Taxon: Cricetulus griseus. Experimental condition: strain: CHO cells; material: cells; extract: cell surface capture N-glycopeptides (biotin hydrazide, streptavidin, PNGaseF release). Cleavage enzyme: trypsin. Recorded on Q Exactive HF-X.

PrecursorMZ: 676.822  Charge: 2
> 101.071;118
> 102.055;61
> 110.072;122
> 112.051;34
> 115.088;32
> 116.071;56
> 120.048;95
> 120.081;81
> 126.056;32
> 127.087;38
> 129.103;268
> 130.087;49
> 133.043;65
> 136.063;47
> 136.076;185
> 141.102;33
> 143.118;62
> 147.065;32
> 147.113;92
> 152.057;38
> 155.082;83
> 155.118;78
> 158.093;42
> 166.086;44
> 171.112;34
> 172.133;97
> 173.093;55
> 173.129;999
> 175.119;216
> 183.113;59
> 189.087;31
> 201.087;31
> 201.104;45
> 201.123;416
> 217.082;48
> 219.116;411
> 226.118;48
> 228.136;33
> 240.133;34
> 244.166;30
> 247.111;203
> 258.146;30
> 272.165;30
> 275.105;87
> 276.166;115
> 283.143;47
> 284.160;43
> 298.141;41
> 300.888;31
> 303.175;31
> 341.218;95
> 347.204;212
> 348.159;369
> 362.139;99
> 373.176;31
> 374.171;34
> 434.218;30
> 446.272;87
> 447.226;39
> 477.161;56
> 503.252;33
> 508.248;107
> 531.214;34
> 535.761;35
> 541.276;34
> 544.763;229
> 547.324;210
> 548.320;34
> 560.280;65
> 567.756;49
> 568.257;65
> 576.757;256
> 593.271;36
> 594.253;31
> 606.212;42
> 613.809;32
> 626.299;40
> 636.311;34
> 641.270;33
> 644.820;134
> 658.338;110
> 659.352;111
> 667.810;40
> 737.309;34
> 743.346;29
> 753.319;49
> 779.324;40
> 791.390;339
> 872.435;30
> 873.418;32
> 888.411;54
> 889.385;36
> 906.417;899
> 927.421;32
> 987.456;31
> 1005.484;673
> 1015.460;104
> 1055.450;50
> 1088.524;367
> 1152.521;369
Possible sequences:
1) TVM(ox)VDN(deam)ETVATR, 0.98
Formula: C54H93N15O23S; Calculated monoisotopic mass: 1351.6289 Da; Backbone bonds with an ion: 10 of 11; Source protein: Solute carrier family 12 member 4 isoform X2 (Slc12a4, A0A8C2M5L5); Taxon: Cricetulus griseus; Observed mass: 1351.629 Da; Order taken from the database: N6-E7
Explained peaks: 102.055 -> immonium E | 143.118 -> internal VA-CO | 155.082 -> internal AT-H2O | 158.093 -> y1-NH3 | 171.112 -> internal VA | 173.093 -> internal AT | 173.129 -> a2 | 175.119 -> y1 | 183.113 -> b2-H2O | 201.123 -> b2 | 219.116 -> internal VM(ox)-CO | 247.111 -> internal VM(ox) | 276.166 -> y2 | 284.160 -> b3-CH4SO | 347.204 -> y3 | 348.159 -> b3 | 362.139 -> internal M(ox)VD | 446.272 -> y4 | 447.226 -> b4 | 547.324 -> y5 | 567.756 -> y10-H2O^2 | 568.257 -> y10-NH3^2 | 626.299 -> y11^2 | 644.820 -> precursor-CH4SO^2 | 667.810 -> precursor-H2O^2 | 791.390 -> y7 | 888.411 -> y8-H2O | 889.385 -> y8-NH3 | 906.417 -> y8 | 1005.484 -> y9 | 1088.524 -> y10-CH4SO | 1152.521 -> y10